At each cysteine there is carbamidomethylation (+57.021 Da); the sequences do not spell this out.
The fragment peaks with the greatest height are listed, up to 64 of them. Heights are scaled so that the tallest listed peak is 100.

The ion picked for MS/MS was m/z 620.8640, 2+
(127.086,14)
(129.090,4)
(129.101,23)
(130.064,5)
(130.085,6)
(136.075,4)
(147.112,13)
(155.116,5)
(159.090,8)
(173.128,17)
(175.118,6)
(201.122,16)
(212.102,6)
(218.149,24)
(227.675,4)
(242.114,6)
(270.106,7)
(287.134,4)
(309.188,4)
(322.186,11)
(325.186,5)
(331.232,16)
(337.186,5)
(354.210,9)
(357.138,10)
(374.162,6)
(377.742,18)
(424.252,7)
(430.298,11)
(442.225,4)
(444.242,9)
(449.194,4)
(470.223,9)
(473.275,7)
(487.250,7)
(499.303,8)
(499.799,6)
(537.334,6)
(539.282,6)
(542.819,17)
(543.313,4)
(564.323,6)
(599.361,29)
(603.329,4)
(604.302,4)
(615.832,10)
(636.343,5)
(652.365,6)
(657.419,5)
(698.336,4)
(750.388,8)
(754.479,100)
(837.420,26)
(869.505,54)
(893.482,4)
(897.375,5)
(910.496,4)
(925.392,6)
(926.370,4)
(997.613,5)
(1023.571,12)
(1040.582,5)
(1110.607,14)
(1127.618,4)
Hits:
- (+43.01)-LSKDPNIVIAK, probability 85%
Modified residues: carbamylation on the N-terminus; Formula: C55H97N15O17; Precursor error: -4.2 ppm; Cleavages seen: 9 of 10; Protein: Protein disulfide-isomerase A3 (PDIA3, P30101); Precursor neutral mass: 1239.713 Da; Order not fixed by the main ion series: P5-N6
Peak annotations: 129.101 (a1+) | 130.085 (y1-NH3+) | 147.112 (y1+) | 201.122 (y2-NH3+) | 212.102 (PN internal) | 218.149 (y2+) | 325.186 (PNI internal) | 331.232 (y3+) | 354.210 (b3-H2O+) | 377.742 (y7++) | 424.252 (PNIV internal) | 430.298 (y4+) | 470.223 (b4-NH3+) | 487.250 (b4+) | 499.303 (y9++) | 537.334 (PNIVI internal) | 542.819 (y10++) | 698.336 (b6+) | 754.479 (y7+) | 869.505 (y8+) | 910.496 (b8+) | 1023.571 (b9+)

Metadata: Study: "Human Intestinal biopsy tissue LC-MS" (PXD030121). The biological material was derived from Homo sapiens. Sample conditions: material: colon biopsy tissue; clinical group: severe ulcerative colitis; treatment: none (no infliximab history). Proteins were cut into peptides with trypsin. Which instrument and fragmentation? Orbitrap Exploris 480 and HCD.